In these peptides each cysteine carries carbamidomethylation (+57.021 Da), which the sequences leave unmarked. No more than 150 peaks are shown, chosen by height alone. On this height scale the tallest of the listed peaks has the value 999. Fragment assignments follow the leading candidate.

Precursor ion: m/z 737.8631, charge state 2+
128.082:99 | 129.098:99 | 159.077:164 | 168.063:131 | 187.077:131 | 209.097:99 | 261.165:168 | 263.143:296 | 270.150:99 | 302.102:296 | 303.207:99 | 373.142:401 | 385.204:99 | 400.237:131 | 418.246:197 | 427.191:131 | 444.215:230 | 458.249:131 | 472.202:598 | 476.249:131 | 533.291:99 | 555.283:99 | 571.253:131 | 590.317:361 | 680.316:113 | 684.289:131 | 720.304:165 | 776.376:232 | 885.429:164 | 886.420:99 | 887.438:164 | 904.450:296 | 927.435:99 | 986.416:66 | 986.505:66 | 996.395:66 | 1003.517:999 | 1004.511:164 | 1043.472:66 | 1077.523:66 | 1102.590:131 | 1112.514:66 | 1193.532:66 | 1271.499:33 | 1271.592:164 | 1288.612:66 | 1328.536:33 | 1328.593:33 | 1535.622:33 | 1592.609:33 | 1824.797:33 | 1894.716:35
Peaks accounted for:
1003.517 y9
472.202 b5
373.142 b4
590.317 y6
302.102 b3
904.450 y8
444.215 y8-17(2+)
1271.592 b12
159.077 a2
887.438 y8-17
1102.590 y10
303.207 y3
533.291 y5
986.505 y9-17
1043.472 b10
1328.593 b13
Sequence: DADAVVQWGTEVGK
How sure: very high
Elemental formula: C64H99N17O23; Monoisotopic mass: 1473.7100 Da; Error: +1.1 ppm; Explained intensity: 51%; Bond coverage: 10 of 13; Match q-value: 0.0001; Stretches of unproven order: D1-D3, Q7-W8

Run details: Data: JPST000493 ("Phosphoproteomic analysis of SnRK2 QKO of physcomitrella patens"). The sample: organism: Physcomitrella patens. Cleaved with trypsin. The peptides were measured on TripleTOF 5600.